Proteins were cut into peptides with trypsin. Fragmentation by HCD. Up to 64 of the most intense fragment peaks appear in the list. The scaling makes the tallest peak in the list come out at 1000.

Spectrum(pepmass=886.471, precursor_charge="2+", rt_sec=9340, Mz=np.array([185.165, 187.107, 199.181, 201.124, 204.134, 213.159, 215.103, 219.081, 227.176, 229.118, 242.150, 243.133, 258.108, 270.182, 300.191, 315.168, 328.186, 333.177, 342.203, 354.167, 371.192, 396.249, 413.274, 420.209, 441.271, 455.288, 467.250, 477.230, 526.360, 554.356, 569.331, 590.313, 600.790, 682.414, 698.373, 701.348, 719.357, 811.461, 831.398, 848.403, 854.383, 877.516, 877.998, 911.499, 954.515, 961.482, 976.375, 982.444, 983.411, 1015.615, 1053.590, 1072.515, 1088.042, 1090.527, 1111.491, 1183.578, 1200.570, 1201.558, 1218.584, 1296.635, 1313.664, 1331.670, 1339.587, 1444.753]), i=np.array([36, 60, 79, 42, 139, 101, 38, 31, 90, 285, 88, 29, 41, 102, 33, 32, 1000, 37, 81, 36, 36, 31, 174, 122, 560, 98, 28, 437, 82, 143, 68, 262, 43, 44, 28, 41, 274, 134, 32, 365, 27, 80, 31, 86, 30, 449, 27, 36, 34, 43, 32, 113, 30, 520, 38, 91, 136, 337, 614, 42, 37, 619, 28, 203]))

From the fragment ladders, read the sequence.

With m/z 886.471 and charge 2+, the precursor has a neutral mass of 1770.927 Da.

y ions, from the C-terminus, starting at water plus a proton (19.018):
y2 204.134: +185.116 = a gap that fits G + K (order open)
y3 333.177: +129.043 = E
y4 420.209: +87.032 = S
y5 477.230: +57.021 = G
y6 590.313: +113.083 = L/I
y7 719.357: +129.044 = E
y8 848.403: +129.046 = E
y9 961.482: +113.079 = L/I
y10 1090.527: +129.045 = possibly E
y11 1218.584: +128.057 = Q
y12 1331.670: +113.086 = L/I
y13 1444.753: +113.083 = L/I
Whole peptide (MH+) minus the last y ion: 327.18 = a gap (residues unknown)

b series, read from the N-terminus, starting from a proton (1.007):
b2 229.118: +228.111 = a gap that fits D + L/I, or E + V, or M + P (order open)
b3 328.186: +99.068 = V
b4 441.271: +113.085 = L/I
b5 554.356: +113.085 = L/I
b6 682.414: +128.058 = Q
b7 811.461: +129.047 = possibly E
b9 1053.590: +242.129 = a gap that fits E + L/I, or K + N (order open)

Together the steps give (228.111 Da)VLLQ(129.047 Da)LEELGSE(185.116 Da), with each open stretch written as its mass. Each L may be isoleucine.

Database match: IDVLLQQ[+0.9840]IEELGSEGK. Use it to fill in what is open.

228.111 Da is ID, whose residues add up to 228.111.
129.047 Da is Q[+0.9840], whose residues add up to 129.043.
185.116 Da is GK, whose residues add up to 185.116.
Its calculated mass is 1770.925 Da, and the precursor gives 1770.927.

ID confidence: 0.99
Labelled peaks: {"y2 +GK": 204.134, "y3 +E": 333.177, "y4 +S": 420.209, "y5 +G": 477.230, "y6 +L": 590.313, "y7 +E": 719.357, "y8 +E": 848.403, "y9 +I": 961.482, "y10 +Q[+0.9840]": 1090.527, "y11 +Q": 1218.584, "y12 +L": 1331.670, "y13 +L": 1444.753, "b2 +ID": 229.118, "b3 +V": 328.186, "b4 +L": 441.271, "b5 +L": 554.356, "b6 +Q": 682.414, "b7 +Q[+0.9840]": 811.461, "b9 +IE": 1053.590, "y2-NH3": 187.107, "y3-H2O": 315.168, "y7-H2O": 701.348, "y10-H2O": 1072.515, "y11-H2O": 1200.570, "y11-NH3": 1201.558, "y11-H2O 2+": 600.790, "y12-H2O": 1313.664, "a2": 201.124, "a3": 300.191, "a4": 413.274, "a5": 526.360, "internal VL-CO": 185.165, "internal LL-CO": 199.181, "internal VL": 213.159, "internal DV": 215.103, "internal LL": 227.176, "internal LQ": 242.150, "internal Q[+0.9840]I": 243.133, "internal QQ[+0.9840]": 258.108, "internal LQQ[+0.9840]": 371.192}